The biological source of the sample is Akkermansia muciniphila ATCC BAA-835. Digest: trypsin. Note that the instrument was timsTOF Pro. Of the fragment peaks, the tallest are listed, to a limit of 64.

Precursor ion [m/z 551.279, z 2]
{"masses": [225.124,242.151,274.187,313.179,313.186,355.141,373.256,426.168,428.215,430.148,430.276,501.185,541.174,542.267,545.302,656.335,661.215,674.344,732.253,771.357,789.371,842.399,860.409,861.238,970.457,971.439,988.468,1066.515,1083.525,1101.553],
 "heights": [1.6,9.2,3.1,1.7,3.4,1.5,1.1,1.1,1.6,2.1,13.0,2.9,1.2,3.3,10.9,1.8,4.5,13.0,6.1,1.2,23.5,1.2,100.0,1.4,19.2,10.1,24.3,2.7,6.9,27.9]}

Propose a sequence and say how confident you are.
IQADEDGVVR
Estimated confidence: firm

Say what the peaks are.
860.409 = y_8; 1101.553 = prec; 988.468 = y_9; 789.371 = y_7; 970.457 = y_9-H2O; 430.276 = y_4; 674.344 = y_6; 545.302 = y_5; 971.439 = y_9-NH3; 242.151 = b_2; 313.186 = b_3; 542.267 = prec-H2O++; 274.187 = y_2; 656.335 = y_6-H2O; 225.124 = b_2-NH3; 428.215 = b_4; 771.357 = y_7-H2O; 842.399 = y_8-H2O; 373.256 = y_3

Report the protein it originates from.
Nucleotidyl transferase domain-containing protein (Amuc_0031, B2UL89), residues 175 to 184.

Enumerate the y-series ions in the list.
y2, y3, y4, y5, y6, y7, y8 and y9.